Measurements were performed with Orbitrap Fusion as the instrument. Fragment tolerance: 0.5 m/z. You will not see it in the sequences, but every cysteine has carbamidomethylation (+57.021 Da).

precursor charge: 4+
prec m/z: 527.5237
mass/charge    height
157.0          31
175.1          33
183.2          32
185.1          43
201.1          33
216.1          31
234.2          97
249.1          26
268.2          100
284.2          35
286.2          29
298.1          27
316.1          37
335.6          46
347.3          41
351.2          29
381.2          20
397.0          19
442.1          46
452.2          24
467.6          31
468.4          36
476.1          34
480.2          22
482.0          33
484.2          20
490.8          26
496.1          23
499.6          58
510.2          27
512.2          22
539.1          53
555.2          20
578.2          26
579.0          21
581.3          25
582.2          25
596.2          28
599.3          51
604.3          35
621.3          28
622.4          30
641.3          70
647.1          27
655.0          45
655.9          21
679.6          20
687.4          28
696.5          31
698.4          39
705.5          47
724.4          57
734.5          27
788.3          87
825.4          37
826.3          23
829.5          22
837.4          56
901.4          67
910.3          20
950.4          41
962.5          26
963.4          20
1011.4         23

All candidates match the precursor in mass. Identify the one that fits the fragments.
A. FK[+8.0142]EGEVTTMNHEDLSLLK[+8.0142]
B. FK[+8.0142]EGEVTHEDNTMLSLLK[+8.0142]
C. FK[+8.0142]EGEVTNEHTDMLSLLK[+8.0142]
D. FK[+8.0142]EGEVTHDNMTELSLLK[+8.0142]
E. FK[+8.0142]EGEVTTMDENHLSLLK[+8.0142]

A, which is FK[+8.0142]EGEVTTMNHEDLSLLK[+8.0142]. Counting the matched b and y ions gives 16 for A, 9 for B, 9 for C, 10 for D and 11 for E.

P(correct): 0.99
Peaks accounted for:
| m/z | ion |
|---|---|
| 268.2 | y2 |
| 284.2 | b2 |
| 381.2 | y3 |
| 452.2 | b4-H2O |
| 468.4 | y4 |
| 539.1 | y9++ |
| 581.3 | y5 |
| 599.3 | b5 |
| 604.3 | y10++ |
| 655.0 | y11++ |
| 696.5 | y6 |
| 698.4 | b6 |
| 705.5 | y12++ |
| 825.4 | y7 |
| 826.3 | y7 isotope |
| 962.5 | y8 |
| 963.4 | y8 isotope |